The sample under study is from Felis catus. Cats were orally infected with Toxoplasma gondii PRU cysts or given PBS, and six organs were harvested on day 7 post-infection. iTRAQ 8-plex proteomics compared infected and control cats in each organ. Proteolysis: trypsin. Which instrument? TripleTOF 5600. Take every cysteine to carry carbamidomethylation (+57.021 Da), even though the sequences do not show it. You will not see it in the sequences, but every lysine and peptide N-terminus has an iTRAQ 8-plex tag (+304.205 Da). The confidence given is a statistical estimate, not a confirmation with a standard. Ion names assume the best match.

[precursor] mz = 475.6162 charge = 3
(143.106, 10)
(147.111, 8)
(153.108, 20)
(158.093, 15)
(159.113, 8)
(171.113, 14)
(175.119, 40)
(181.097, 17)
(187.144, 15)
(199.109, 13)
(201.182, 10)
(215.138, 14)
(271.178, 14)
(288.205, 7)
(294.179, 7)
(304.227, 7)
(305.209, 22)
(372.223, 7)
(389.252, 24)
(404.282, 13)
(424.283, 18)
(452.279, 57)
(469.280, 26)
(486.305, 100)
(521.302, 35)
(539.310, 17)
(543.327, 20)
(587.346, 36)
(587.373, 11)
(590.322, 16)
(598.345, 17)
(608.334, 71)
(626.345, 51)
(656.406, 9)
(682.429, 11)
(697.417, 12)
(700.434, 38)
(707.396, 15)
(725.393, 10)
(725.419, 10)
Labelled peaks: 175.119 (y1); 288.205 (y2); 389.252 (y3); 486.305 (y4); 587.346 (y5); 294.179 (y5²⁺); 700.434 (y6); 452.279 (b1); 539.310 (b2); 626.345 (b3); 725.419 (b4); 158.093 (y1-NH3); 271.178 (y2-NH3); 372.223 (y3-NH3); 469.280 (y4-NH3); 682.429 (y6-H2O); 521.302 (b2-H2O); 608.334 (b3-H2O); 707.396 (b4-H2O); 424.283 (a1); 598.345 (a3); 697.417 (a4); 171.113 (int TP-CO); 181.097 (int TP-H2O); 187.144 (int LT-CO); 199.109 (int TP); 215.138 (int LT)
First choice: FSSVLTPTLR - 99%
Mods: only the fixed ones; Monoisotopic mass: 1423.8342 Da; Error: -5.2 ppm; Share of listed intensity explained: 81%; Bonds covered: 9 of 9; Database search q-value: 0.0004